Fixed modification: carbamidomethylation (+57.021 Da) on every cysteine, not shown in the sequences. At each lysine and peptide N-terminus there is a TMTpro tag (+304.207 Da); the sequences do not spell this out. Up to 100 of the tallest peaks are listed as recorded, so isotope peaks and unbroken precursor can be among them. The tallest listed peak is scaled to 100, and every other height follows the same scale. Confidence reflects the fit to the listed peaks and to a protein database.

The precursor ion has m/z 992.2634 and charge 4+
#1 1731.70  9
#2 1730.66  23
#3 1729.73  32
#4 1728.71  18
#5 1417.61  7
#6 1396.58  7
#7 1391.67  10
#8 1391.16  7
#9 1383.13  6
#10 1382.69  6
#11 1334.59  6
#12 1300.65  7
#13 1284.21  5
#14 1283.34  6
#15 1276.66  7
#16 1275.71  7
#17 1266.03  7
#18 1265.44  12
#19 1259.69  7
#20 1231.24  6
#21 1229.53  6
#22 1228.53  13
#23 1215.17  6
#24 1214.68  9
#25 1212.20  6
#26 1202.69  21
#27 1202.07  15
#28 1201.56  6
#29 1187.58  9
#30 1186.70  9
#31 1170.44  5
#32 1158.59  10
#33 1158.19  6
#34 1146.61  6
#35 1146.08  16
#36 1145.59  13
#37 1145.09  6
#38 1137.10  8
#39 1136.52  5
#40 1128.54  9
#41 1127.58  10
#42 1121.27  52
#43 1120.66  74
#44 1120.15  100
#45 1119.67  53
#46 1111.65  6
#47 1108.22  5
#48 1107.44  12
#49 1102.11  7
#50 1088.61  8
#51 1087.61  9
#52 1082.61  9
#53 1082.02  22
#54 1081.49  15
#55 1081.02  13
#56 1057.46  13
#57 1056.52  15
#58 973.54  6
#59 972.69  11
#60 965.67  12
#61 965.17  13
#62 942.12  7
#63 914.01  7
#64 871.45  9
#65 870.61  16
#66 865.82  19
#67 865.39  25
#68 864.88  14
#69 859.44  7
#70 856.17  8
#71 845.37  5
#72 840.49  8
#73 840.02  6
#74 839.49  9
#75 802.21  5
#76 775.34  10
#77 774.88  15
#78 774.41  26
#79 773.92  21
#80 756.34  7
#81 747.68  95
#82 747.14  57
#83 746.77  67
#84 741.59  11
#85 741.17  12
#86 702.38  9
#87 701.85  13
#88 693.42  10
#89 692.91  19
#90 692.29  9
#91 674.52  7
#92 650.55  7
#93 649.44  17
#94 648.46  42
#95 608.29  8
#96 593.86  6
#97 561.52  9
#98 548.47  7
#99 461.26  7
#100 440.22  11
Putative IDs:
1) MVIPGGIDVNTYLQKPSQGMTAADDFFQGTR | near certain, 99%
Modifications: only the fixed ones; Molecular formula: C163[13C]14H279N41[15N]4O53S2; Calculated mass: 3965.0312 Da; Bonds covered: 18 of 30; Protein: Dihydropyrimidinase-related protein 1 (CRMP1, Q14194); Protein positions: 64-94; Precursor neutral mass: 3965.024 Da; Stretches of unproven order: M1-I3, P4-G6, P16-Q18, G19-M20, A23-D24, D25-F26, Q28-R31
Marked peaks:
mz,ion
461.26,y4
608.29,y5
648.46,b3
649.44,b3 iso1
859.44,b6
865.39,y16++
870.61,y7
871.45,y7 iso1
972.69,b7
973.54,b7 iso1
1056.52,y9
1057.46,y9 iso1
1081.49,y17++
1087.61,b8
1119.67,b15++
1127.58,y10
1128.54,y10 iso1
1145.09,y18++
1186.70,b9
1202.07,y19++
1202.69,b17-H2O++
1228.53,y11
1229.53,y11 iso1
1275.71,b18++
1283.34,y20++
1300.65,b10
1728.71,y16

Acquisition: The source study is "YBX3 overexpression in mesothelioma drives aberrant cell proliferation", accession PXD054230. The sample originates from Homo sapiens. Recorded for this sample: material: cultured cells; mixed conditions: mesothelioma patient-derived cell lines 7T, 8T, 13T and healthy primary control cells. Digestion: trypsin. Spectra were acquired by CID fragmentation; the instrument was Orbitrap Fusion Lumos. Low-resolution MS/MS; allow 0.5 m/z on fragment masses.